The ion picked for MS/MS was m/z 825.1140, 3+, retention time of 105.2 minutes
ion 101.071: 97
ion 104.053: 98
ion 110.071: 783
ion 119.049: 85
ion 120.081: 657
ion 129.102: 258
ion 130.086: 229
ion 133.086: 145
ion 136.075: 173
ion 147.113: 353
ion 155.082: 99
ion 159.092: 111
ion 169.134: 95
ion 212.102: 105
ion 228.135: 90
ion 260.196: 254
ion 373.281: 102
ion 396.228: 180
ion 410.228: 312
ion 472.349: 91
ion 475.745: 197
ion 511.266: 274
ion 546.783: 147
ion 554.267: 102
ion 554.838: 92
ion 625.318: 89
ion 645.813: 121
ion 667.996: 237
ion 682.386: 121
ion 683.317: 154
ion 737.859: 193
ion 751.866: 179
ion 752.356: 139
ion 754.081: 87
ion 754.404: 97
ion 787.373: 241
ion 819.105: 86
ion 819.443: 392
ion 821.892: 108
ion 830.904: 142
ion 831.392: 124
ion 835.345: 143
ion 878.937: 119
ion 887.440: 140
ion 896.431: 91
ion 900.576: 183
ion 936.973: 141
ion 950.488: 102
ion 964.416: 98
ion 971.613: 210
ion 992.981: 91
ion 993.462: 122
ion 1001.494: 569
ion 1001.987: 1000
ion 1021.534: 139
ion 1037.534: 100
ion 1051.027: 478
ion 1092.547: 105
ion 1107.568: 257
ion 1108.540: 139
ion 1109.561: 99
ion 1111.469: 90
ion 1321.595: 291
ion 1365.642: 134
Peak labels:
- y1, 147.113
- y2, 260.196
- y3, 373.281
- y4, 472.349
- y8, 900.576
- y9, 971.613
- y10++, 554.838
- b6, 682.386
- b7, 819.443
- b7++, 410.228
- b8, 950.488
- b8++, 475.745
- b9, 1021.534
- b9++, 511.266
- b10, 1092.547
- b10++, 546.783
- b13, 1365.642
- b14++, 751.866
- b15++, 787.373
- b16++, 830.904
- b17++, 887.440
- b18++, 936.973
- b19++, 1001.494
- b20++, 1051.027
- b21++, 1107.568
- y1-H2O, 129.102
- y1-NH3, 130.086
- b12-H2O++, 645.813
- b16-H2O++, 821.892
- b17-NH3++, 878.937
- b19-NH3++, 992.981
- precursor-H2O+++, 819.105
- imm M, 104.053
- imm H, 110.071
- b19++ M+1, 1001.987
Proposed peptide: VDRTPLHMAASEGHASIVEVLLK
Conf.: secure
Competing matches: none
Mods: none; Monoisotopic mass: 2472.3159 Da; Precursor error: +1.7 ppm; Taxon: Homo sapiens; Neutral mass: 2472.320 Da; Order taken from the database: V1-L6, S11-G13

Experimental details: The biological source of the sample is Homo sapiens. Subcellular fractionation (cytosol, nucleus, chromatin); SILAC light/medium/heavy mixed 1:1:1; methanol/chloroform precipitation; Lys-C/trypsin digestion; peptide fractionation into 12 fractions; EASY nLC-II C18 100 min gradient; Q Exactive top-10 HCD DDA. The enzyme used for digestion was trypsin. Fragmented using HCD.